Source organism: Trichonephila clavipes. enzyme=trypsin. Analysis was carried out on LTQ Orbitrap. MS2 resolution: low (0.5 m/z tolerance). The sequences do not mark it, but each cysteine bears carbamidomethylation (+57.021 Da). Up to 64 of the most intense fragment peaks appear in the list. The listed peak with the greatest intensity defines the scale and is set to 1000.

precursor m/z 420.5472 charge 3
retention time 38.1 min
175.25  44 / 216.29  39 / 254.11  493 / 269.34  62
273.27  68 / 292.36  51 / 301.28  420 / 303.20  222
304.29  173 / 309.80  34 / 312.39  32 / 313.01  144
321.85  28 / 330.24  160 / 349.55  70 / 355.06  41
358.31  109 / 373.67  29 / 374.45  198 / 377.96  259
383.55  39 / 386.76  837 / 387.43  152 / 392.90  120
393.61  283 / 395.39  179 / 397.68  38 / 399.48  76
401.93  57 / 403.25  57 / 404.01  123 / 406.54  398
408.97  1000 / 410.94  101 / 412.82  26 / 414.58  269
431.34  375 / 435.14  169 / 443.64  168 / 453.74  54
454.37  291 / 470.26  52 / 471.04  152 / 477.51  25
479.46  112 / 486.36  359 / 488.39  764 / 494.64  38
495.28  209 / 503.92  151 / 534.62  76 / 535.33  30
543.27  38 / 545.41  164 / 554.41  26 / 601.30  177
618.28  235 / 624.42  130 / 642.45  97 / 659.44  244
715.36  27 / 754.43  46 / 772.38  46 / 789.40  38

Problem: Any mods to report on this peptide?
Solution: Yes, this peptide carries oxidation on M5.

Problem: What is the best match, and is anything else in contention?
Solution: RPTVM(ox)NGGGAQR, firm, 99%

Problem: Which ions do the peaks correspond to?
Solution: 175.25: y1; 303.20: y2; 374.45: y3; 431.34: y4; 216.29: y4^2; 488.39: y5; 545.41: y6; 273.27: y6^2; 659.44: y7; 330.24: y7^2; 404.01: y8^2; 503.92: y10^2; 254.11: b2; 454.37: b4; 601.30: b5; 301.28: b5^2; 715.36: b6; 358.31: b6^2; 772.38: b7; 386.76: b7^2; 479.46: b10^2; 789.40: y8-NH3; 754.43: b7-H2O; 377.96: b7-H2O^2; 406.54: b8-H2O^2

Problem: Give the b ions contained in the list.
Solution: b2, b4, b5, b6, b7 and b10.

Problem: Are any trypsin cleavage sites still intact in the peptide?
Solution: No site was missed.